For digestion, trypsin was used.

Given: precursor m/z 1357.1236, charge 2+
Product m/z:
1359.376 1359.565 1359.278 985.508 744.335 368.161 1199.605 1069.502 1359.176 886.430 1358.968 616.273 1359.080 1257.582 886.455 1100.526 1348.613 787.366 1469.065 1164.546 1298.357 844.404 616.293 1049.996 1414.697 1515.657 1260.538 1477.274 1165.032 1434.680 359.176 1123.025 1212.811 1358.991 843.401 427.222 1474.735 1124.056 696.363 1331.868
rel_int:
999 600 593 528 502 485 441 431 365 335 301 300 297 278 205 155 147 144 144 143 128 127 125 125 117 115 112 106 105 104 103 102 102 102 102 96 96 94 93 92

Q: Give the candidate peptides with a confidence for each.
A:
- TPEVTC[Carbamidomethyl]VVVDVSQDDPEVQFTWY | 99%

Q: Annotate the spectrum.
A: b9 985.51 | y5 744.34 | y2 368.16 | b11 1199.61 | y8 1069.50 | b8 886.43 | y4 616.27 | b10 1100.53 | parent-NH3^2 1348.61 | b7 787.37 | b13 1414.70 | int. C[Carbamidomethyl]VV 359.18 | y6 843.40 | b4 427.22

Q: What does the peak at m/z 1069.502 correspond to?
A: What appears at m/z 1069.502 is y8, namely the last 8 residues (PEVQFTWY), charge 1+.

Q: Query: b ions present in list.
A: b4, b7, b8, b9, b10, b11 and b13.

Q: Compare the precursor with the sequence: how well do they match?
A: Calculated m/z: 1357.1205; error: +2.3 ppm.